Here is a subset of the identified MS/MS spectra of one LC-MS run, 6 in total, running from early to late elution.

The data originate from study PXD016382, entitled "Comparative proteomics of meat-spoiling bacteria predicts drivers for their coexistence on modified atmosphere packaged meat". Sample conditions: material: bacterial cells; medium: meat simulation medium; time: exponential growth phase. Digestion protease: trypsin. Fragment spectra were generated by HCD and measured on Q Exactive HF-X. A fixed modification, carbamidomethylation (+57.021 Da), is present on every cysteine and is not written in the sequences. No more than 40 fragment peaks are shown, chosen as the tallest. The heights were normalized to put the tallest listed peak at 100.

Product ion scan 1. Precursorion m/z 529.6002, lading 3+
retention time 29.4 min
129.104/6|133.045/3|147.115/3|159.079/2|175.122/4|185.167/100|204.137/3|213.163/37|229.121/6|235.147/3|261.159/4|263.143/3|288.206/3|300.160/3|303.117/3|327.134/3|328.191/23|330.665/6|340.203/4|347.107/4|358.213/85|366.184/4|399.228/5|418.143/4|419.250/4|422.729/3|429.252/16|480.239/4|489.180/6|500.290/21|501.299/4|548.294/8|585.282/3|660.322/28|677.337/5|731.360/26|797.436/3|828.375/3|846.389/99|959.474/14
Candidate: LTHTQSNQEEMLR 90%
Fragment ions: y1 (175.122) | y2 (288.206) | y3 (419.250) | y4 (548.294) | y5 (677.337)
Probably mixed in: VLDACAAPGGK, 2+, precursor 529.78. Ions: y1 (147.115) | y2 (204.137) | b2 (213.163) | y3 (261.159) | b3 (328.191) | y4 (358.213) | b4 (399.228) | y5 (429.252) | y6 (500.290) | y7 (660.322) | y8 (731.360) | y9 (846.389) | y10 (959.474)

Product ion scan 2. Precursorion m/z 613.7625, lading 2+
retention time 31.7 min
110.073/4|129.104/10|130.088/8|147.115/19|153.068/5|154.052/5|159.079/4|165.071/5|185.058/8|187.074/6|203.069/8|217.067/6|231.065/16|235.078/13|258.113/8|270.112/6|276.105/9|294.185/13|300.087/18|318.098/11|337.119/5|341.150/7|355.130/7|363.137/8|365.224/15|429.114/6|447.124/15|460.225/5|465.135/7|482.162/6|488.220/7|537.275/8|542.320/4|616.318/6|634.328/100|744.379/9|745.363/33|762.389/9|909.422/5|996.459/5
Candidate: DDSM(ox)QPGDAFK 99%
Fragment ions: y1-H2O (129.104) | y1-NH3 (130.088) | y1 (147.115) | DA-CO internal (159.079) | DA internal (187.074) | a2 (203.069) | SM(ox)-H2O internal (217.067) | b2 (231.065) | SM(ox) internal (235.078) | PGD internal (270.112) | M(ox)Q internal (276.105) | y2 (294.185) | b3-H2O (300.087) | b3 (318.098) | PGDA internal (341.150) | SM(ox)Q internal (363.137) | y3 (365.224) | b4-H2O (447.124) | b4 (465.135) | PGDAF internal (488.220) | y5 (537.275) | y6-H2O (616.318) | y6 (634.328) | y7-H2O (744.379) | y7-NH3 (745.363) | y7 (762.389) | y8 (909.422) | y9 (996.459)

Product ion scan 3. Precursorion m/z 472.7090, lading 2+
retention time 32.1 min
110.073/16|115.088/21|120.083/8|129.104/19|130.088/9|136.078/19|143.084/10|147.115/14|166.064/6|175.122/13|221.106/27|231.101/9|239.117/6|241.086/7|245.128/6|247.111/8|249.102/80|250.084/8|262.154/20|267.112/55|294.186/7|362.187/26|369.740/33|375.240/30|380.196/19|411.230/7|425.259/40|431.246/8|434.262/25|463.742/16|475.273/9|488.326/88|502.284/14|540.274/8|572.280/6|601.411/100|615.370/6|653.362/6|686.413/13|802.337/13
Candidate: AADDFYDK 90%
Fragment ions: a2 (115.088) | F immonium (120.083) | y1-NH3 (130.088) | Y immonium (136.078) | b2 (143.084) | y1 (147.115) | y4 (572.280) | y6 (802.337)

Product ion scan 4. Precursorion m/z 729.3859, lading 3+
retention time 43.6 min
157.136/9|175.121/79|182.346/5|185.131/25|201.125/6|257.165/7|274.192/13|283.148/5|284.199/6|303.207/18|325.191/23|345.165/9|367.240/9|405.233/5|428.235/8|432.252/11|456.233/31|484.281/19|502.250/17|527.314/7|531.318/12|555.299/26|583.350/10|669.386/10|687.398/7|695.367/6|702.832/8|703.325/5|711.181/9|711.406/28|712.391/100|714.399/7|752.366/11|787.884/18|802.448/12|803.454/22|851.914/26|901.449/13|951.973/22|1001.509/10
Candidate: LAVTVQAVAESQADREDEVR 90%
Fragment ions: a2 (157.136) | y1 (175.121) | b2 (185.131) | y2-NH3 (257.165) | y2 (274.192) | b3 (284.199) | b4-H2O (367.240) | y12(2+) (702.832) | y13(2+) (752.366) | y14(2+) (787.884) | y15(2+) (851.914) | y16(2+) (901.449) | y17(2+) (951.973) | y18(2+) (1001.509)

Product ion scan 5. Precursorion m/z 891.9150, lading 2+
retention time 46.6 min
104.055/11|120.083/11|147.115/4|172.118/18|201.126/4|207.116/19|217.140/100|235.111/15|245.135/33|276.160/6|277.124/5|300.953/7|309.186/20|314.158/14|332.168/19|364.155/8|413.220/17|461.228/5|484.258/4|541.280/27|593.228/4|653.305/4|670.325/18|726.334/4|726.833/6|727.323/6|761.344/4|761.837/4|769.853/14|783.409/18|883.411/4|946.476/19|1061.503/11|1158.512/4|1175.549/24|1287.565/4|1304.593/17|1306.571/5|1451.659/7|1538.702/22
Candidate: MISFENDYLEGAHEK 99%
Fragment ions: M immonium (104.055) | F immonium (120.083) | y1 (147.115) | IS internal (201.126) | SF-CO internal (207.116) | a2 (217.140) | SF internal (235.111) | b2 (245.135) | y2 (276.160) | FE internal (277.124) | b3-H2O (314.158) | b3 (332.168) | SFE internal (364.155) | y3 (413.220) | b4-H2O (461.228) | y4 (484.258) | y5 (541.280) | y6 (670.325) | y12(2+) (726.334) | y12(2+) isotope (726.833) | y13-NH3(2+) (761.344) | y13(2+) (769.853) | y7 (783.409) | parent-NH3(2+) (883.411) | y8 (946.476) | y9 (1061.503) | y10-NH3 (1158.512) | y10 (1175.549) | y11-NH3 (1287.565) | y11 (1304.593) | y12 (1451.659) | y13 (1538.702)

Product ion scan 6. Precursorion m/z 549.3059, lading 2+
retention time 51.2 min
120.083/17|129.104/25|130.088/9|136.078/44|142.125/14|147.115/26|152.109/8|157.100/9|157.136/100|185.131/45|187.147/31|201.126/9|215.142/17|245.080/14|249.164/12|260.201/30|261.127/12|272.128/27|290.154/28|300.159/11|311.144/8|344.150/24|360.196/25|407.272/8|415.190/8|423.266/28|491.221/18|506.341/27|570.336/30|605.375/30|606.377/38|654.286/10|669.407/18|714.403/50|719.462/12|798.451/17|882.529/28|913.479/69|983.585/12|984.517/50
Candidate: LADEVFYLK 99%
Fragment ions: F immonium (120.083) | y1-H2O (129.104) | y1-NH3 (130.088) | Y immonium (136.078) | y1 (147.115) | a2 (157.136) | b2 (185.131) | DE internal (245.080) | y2 (260.201) | b3 (300.159) | FY internal (311.144) | DEV internal (344.150) | ADEV internal (415.190) | y3 (423.266) | DEVF internal (491.221) | y4 (570.336) | y5 (669.407) | y6 (798.451) | y7 (913.479) | y8 (984.517)